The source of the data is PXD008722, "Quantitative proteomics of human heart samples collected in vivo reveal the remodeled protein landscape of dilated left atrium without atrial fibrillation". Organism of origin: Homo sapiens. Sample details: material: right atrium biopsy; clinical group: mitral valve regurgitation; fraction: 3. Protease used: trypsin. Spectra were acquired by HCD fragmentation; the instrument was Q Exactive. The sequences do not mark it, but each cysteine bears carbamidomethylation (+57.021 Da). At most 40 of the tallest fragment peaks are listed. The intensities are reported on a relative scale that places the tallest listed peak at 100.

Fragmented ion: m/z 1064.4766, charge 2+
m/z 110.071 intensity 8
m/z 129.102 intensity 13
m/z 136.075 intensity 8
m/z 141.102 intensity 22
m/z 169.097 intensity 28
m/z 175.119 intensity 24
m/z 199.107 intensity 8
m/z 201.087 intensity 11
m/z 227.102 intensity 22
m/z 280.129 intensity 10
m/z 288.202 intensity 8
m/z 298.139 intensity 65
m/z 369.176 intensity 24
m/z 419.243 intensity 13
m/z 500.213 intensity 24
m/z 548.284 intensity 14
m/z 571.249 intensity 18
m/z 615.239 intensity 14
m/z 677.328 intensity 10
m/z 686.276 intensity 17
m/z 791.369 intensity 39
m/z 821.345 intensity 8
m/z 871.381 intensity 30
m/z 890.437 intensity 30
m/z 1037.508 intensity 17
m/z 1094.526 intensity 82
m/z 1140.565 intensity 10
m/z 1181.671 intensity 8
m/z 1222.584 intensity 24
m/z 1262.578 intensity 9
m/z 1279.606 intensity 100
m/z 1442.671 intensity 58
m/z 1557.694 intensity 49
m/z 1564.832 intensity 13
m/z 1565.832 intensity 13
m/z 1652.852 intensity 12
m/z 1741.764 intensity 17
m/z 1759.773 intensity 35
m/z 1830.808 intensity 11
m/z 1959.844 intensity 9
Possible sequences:
1) APEAW(ox)DYGQGFVNEEMIR 0.90
Modifications: oxidation on W5 | Chemical formula: C94H134N24O31S | Bonds covered: 16 of 17 | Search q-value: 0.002 | Protein match: NADH-cytochrome b5 reductase 3 (CYB5R3, P00387) | Position in protein: 242-259 | Organism: Homo sapiens | Neutral mass: 2126.939 Da
What each peak is: 136.075 imm Y | 141.102 a2 | 169.097 b2 | 175.119 y1 | 199.107 internal-PE-CO | 201.087 internal-EA | 227.102 internal-PE | 280.129 b3-H2O | 288.202 y2 | 298.139 b3 | 369.176 b4 | 419.243 y3 | 500.213 internal-PEAW(ox) | 548.284 y4 | 571.249 b5 | 615.239 internal-PEAW(ox)D | 677.328 y5 | 686.276 b6 | 791.369 y6 | 871.381 y14-H2O^2 | 890.437 y7 | 1037.508 y8 | 1094.526 y9 | 1222.584 y10 | 1262.578 y11-NH3 | 1279.606 y11 | 1442.671 y12 | 1557.694 y13 | 1741.764 y14-H2O | 1759.773 y14 | 1830.808 y15 | 1959.844 y16